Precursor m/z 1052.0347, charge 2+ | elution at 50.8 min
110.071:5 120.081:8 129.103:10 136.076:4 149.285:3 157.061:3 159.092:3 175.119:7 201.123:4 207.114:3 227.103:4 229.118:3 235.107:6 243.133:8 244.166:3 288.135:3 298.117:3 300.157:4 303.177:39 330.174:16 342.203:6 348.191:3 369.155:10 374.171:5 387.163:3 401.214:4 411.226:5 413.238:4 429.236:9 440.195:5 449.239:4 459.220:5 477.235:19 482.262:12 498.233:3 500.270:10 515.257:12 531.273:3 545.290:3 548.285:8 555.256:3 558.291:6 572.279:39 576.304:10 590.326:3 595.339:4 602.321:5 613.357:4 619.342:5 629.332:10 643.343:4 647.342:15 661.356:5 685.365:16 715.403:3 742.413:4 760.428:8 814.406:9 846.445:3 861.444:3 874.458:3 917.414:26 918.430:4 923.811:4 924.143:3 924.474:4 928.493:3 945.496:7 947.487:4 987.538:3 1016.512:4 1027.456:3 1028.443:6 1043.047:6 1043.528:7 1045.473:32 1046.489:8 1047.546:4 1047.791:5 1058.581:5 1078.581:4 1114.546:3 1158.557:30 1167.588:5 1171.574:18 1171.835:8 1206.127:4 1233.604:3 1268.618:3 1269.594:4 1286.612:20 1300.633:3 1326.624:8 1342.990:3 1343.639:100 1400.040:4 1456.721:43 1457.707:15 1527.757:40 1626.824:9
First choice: FSLEVALGQLQCELGPDQR
Confidence: secure
Alternative assignments: nothing close
Chemical formula: C91H147N25O30S
Calculated mass: 2102.0466 Da
Error: +3.9 ppm
Explained intensity: 67%
Backbone bonds with an ion: 16 of 18
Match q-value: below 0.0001
Species: Akkermansia muciniphila
Observed mass: 2102.055 Da
Order taken from the database: F1-S2, P16-D17
Interpreted peaks: {"imm(F)": 120.08, "y1": 175.12, "int. SL": 201.12, "a2": 207.11, "int. EV": 229.12, "b2": 235.11, "int. LE": 243.13, "int. EVA": 300.16, "y2": 303.18, "int. LEV": 342.20, "b3": 348.19, "int. LEVA": 413.24, "int. SLEV": 429.24, "a4": 449.24, "b4-H2O": 459.22, "b4": 477.24, "y4-NH3": 498.23, "y4": 515.26, "y5-NH3": 555.26, "b5-H2O": 558.29, "y5": 572.28, "b5": 576.30, "a6": 619.34, "b6-H2O": 629.33, "b6": 647.34, "y6": 685.37, "b7-H2O": 742.41, "b7": 760.43, "y7": 814.41, "y8": 917.41, "b9": 945.50, "y9-H2O": 1027.46, "y9-NH3": 1028.44, "y9": 1045.47, "b10": 1058.58, "y10": 1158.56, "y11-NH3": 1269.59, "y11": 1286.61, "y12": 1343.64, "y13": 1456.72, "y14": 1527.76, "y15": 1626.82}

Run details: Species: Akkermansia muciniphila ATCC BAA-835. Proteins were subjected to digestion with trypsin. The instrument was Orbitrap Exploris 480, and the fragmentation method was HCD.